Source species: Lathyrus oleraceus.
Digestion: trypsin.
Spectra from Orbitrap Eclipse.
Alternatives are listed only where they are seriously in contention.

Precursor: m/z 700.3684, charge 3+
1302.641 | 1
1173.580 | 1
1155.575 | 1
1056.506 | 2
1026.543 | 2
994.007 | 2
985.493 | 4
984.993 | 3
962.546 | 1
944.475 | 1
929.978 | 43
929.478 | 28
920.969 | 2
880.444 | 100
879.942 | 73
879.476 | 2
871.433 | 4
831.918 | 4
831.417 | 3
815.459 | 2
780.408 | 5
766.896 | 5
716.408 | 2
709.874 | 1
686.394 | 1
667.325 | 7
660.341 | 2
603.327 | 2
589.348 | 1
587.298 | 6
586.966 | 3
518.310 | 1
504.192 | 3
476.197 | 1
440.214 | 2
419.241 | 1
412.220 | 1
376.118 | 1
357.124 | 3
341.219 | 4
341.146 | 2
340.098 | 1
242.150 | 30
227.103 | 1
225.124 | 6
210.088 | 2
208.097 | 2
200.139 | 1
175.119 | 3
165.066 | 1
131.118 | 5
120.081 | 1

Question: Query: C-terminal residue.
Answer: Arginine [R].

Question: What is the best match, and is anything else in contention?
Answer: LQVPENVFVEEENQLRR
Certainty: 0.99
Close rivals: n/a

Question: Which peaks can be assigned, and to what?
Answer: 120.081: imm(F); 175.119: y1; 225.124: b2-17; 227.103: PE internal; 242.150: b2; 341.146: PEN internal; 341.219: b3; 440.214: VPEN internal; 586.966: y14^3+; 587.298: y14^3+ 13C; 660.341: y10^2+; 709.874: y11^2+; 766.896: y12^2+; 831.417: y13^2+; 831.918: y13^2+ 13C; 871.433: y14-17^2+; 879.942: y14^2+; 880.444: y14^2+ 13C; 920.969: y15-17^2+; 929.478: y15^2+; 929.978: y15^2+ 13C; 984.993: y16-17^2+; 985.493: y16-17^2+ 13C; 1056.506: y8-17; 1155.575: y9-17; 1302.641: y10-17